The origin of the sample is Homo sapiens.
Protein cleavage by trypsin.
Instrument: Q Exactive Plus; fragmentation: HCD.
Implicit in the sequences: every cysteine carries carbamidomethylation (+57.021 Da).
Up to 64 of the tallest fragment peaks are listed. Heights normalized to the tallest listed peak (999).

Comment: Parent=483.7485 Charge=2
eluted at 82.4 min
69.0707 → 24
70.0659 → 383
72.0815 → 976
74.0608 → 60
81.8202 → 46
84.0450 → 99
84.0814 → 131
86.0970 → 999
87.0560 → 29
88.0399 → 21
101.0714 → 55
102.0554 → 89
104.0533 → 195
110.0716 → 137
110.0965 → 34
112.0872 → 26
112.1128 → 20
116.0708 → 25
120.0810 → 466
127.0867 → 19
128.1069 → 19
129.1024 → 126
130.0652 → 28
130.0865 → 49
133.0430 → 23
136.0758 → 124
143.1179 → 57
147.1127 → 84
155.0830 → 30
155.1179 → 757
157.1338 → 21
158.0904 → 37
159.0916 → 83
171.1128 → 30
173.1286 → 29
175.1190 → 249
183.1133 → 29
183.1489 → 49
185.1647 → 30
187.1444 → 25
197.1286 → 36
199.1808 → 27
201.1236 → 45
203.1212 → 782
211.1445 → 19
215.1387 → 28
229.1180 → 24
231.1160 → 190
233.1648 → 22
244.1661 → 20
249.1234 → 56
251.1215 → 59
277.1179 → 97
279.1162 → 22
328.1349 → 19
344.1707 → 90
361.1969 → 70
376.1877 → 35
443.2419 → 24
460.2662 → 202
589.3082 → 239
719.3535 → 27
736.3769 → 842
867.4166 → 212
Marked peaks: 175.1190 y1 +R, 361.1969 y2 +W, 460.2662 y3 +V, 589.3082 y4 +E, 736.3769 y5 +F, 867.4166 y6 +M, 231.1160 b2 +VM, 158.0904 y1-NH3, 344.1707 y2-NH3, 443.2419 y3-NH3, 719.3535 y5-NH3, 203.1212 a2, 201.1236 internal EV-CO, 229.1180 internal EV, 249.1234 internal FE-CO, 251.1215 internal MF-CO, 277.1179 internal FE, 279.1162 internal MF, 376.1877 internal FEV, 72.0815 imm(V), 84.0450 imm(E-H2O), 102.0554 imm(E), 104.0533 imm(M), 112.0872 imm(R-NH3), 120.0810 imm(F), 159.0916 imm(W)
ID: VMFEVWR (prob. 0.99)
Modified residues: none; Theoretical neutral mass: 965.4793 Da; Precursor mass error: +3.2 ppm; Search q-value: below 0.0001; Protein: Nuclear cap-binding protein subunit 1 (NCBP1, Q09161); Residues: 589-595; Measured neutral mass: 965.482 Da; Residues the ladder does not order: none